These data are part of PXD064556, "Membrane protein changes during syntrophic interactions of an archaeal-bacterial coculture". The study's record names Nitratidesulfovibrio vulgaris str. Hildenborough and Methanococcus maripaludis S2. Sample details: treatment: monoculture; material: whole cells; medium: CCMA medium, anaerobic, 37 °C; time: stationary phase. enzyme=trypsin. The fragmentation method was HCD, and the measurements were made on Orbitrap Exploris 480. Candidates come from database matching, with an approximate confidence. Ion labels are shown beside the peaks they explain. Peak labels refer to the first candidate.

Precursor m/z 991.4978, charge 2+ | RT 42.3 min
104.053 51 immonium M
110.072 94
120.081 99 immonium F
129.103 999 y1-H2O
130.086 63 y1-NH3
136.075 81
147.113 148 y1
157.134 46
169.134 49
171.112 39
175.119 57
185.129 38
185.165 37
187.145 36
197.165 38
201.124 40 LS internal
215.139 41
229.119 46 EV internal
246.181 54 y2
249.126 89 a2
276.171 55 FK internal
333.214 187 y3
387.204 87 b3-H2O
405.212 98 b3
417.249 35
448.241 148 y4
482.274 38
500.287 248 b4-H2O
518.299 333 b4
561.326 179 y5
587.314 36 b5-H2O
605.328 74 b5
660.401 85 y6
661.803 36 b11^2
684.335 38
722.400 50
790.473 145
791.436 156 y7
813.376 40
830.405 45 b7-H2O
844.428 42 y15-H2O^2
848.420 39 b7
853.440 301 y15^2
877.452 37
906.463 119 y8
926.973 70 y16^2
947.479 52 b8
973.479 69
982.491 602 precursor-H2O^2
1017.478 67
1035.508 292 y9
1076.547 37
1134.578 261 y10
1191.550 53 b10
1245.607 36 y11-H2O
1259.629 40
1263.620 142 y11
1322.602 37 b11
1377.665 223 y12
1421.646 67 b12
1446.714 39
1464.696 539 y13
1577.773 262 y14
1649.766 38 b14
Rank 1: EFKLSNEVEDMVLDSVK (very high, 99%)
Modifications: none; Molecular formula: C86H140N20O31S; Mass error: +4.9 ppm; Bonds covered: 16 of 16; Protein: Ribosomal protein S6 modification enzyme (Glutaminyl transferase) related (MMP1600, Q6LWV4); Taxon: Methanococcus maripaludis; Precursor neutral mass: 1980.981 Da; Order not shown by the fragments: none